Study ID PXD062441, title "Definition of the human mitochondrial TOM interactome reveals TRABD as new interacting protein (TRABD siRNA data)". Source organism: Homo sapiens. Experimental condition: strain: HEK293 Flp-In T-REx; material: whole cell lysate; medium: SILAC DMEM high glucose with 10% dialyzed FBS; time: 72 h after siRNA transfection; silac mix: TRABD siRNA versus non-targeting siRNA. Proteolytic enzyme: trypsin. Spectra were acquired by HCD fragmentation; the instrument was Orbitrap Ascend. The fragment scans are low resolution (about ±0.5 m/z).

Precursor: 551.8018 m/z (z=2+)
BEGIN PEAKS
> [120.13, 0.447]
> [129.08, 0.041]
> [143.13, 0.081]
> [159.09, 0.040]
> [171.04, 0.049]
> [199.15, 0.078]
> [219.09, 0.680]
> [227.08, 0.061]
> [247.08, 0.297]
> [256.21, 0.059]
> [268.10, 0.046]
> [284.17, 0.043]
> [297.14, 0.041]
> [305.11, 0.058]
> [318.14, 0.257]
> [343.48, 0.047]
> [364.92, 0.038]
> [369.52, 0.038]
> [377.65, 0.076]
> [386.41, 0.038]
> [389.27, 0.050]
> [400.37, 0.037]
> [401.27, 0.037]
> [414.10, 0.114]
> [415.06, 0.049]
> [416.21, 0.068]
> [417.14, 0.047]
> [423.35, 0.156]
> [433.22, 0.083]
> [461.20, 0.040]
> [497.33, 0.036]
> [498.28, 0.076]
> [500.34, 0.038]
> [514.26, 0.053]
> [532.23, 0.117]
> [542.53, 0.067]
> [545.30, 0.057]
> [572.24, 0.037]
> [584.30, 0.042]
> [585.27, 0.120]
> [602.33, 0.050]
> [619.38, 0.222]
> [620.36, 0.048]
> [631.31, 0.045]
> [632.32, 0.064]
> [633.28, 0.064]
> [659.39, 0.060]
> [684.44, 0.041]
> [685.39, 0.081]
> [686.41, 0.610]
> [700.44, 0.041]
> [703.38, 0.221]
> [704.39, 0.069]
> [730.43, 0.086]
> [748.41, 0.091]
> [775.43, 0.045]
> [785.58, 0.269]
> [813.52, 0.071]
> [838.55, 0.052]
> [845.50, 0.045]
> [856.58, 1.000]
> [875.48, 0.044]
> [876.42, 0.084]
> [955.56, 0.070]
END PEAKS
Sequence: FVAVTSSNAAK[Label:13C(6)15N(2)]
Certainty: 0.99
Elemental formula: C42[13C]6H79N11[15N]2O16
Protein match: Dihydropyrimidinase-related protein 5 (DPYSL5, Q9BPU6)
Position in protein: 373-383
Taxon: Homo sapiens
Observed mass: 1101.589 Da
Annotated peaks:
BEGIN PEAKS
> [120.13, 0.447] <?>
> [129.08, 0.041] <?>
> [143.13, 0.081] <?>
> [159.09, 0.040] <?>
> [171.04, 0.049] <?>
> [199.15, 0.078] <?>
> [219.09, 0.680] <a2>
> [227.08, 0.061] <?>
> [247.08, 0.297] <b2>
> [256.21, 0.059] <?>
> [268.10, 0.046] <?>
> [284.17, 0.043] <?>
> [297.14, 0.041] <y3>
> [305.11, 0.058] <?>
> [318.14, 0.257] <b3>
> [343.48, 0.047] <?>
> [364.92, 0.038] <?>
> [369.52, 0.038] <?>
> [377.65, 0.076] <?>
> [386.41, 0.038] <?>
> [389.27, 0.050] <a4>
> [400.37, 0.037] <?>
> [401.27, 0.037] <?>
> [414.10, 0.114] <?>
> [415.06, 0.049] <?>
> [416.21, 0.068] <?>
> [417.14, 0.047] <?>
> [423.35, 0.156] <?>
> [433.22, 0.083] <?>
> [461.20, 0.040] <?>
> [497.33, 0.036] <?>
> [498.28, 0.076] <y5>
> [500.34, 0.038] <b5-H2O>
> [514.26, 0.053] <?>
> [532.23, 0.117] <?>
> [542.53, 0.067] <?>
> [545.30, 0.057] <?>
> [572.24, 0.037] <?>
> [584.30, 0.042] <?>
> [585.27, 0.120] <y6>
> [602.33, 0.050] <?>
> [619.38, 0.222] <?>
> [620.36, 0.048] <?>
> [631.31, 0.045] <?>
> [632.32, 0.064] <?>
> [633.28, 0.064] <?>
> [659.39, 0.060] <?>
> [684.44, 0.041] <?>
> [685.39, 0.081] <?>
> [686.41, 0.610] <y7>
> [700.44, 0.041] <?>
> [703.38, 0.221] <?>
> [704.39, 0.069] <?>
> [730.43, 0.086] <?>
> [748.41, 0.091] <?>
> [775.43, 0.045] <?>
> [785.58, 0.269] <y8>
> [813.52, 0.071] <?>
> [838.55, 0.052] <y9-H2O>
> [845.50, 0.045] <?>
> [856.58, 1.000] <y9>
> [875.48, 0.044] <?>
> [876.42, 0.084] <?>
> [955.56, 0.070] <y10>
END PEAKS